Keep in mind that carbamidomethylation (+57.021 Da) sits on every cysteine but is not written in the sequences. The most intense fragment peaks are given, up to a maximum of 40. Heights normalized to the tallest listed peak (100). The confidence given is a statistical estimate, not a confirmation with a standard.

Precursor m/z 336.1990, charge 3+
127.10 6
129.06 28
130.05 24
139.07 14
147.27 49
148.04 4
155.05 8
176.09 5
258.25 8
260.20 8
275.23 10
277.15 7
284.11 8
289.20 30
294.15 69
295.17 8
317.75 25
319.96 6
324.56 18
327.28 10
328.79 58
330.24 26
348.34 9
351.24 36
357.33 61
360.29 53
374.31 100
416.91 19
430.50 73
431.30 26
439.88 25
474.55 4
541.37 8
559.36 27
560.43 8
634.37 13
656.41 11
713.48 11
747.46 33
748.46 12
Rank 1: RHGPEGLLK
Probability correct: 99%
Modifications: none | Error: +3.2 ppm | Bonds covered: 7 of 8 | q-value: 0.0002 | Protein match: Putative succinate-semialdehyde dehydrogenase [NADP(+)] 2 (gabD2, P9WNX7) | Residues: 466-474 | Precursor neutral mass: 1005.575 Da | Residues whose order the peaks leave open: R1-H2
Fragment ions: {"129.06": "y1-H2O or a1", "147.27": "y1", "176.09": "b3^2", "260.20": "y2", "277.15": "b2-NH3", "289.20": "b5^2", "294.15": "b2", "317.75": "b6^2", "319.96": "y6-H2O^2", "328.79": "y6^2", "330.24": "prec-H2O^3", "348.34": "y7-H2O^2", "351.24": "b3", "357.33": "y7^2", "374.31": "b7^2", "416.91": "y8-H2O^2", "430.50": "y4 or b8^2", "541.37": "y5-H2O", "559.36": "y5", "560.43": "y5 iso1", "634.37": "b6", "656.41": "y6", "713.48": "y7", "747.46": "b7", "748.46": "b7 iso1"}

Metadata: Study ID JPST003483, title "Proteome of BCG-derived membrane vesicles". Sample origin: Mycobacterium tuberculosis variant bovis BCG. Sample details: strain: BCG; material: membrane vesicles; extract: SDS-PAGE in-gel tryptic digest. Digest: trypsin. Acquisition was done on LTQ Orbitrap Velos Pro. The fragment scans are low resolution (about ±0.5 m/z).